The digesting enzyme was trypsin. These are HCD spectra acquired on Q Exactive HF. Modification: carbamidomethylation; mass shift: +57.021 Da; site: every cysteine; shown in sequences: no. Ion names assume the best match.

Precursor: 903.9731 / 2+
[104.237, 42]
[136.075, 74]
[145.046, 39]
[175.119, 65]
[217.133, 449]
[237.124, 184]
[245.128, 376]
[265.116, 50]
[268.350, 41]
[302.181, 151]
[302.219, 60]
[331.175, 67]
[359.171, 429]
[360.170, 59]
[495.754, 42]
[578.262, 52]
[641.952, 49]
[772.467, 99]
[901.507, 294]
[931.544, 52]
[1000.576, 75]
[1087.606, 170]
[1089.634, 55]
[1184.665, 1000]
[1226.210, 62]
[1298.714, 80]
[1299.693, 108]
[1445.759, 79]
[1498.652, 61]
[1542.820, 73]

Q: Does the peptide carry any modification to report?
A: No reportable modification.

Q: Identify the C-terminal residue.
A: Arginine, written R.

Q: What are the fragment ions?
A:
  1184.665 y11+
  217.133 int. PF-CO
  359.171 int. PFN
  245.128 int. PF
  901.507 y8+
  237.124 a2+
  1087.606 y10+
  772.467 y7+
  1298.714 y12+
  1445.759 y13+
  1000.576 y9+
  136.075 immonium Y
  1542.820 y14+
  175.119 y1+
  265.116 b2+

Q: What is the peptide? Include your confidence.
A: TYPFNPSVESVQVALR
Conf.: 99%

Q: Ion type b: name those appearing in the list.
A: b2.

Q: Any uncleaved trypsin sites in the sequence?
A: Missed cleavages: none.

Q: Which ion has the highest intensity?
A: mz=1184.665; ion=y11+; description=the last 11 residues (PSVESVQVALR), charge 1+

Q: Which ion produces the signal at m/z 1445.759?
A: m/z 1445.759, ion y13+, the last 13 residues (FNPSVESVQVALR), charge 1+.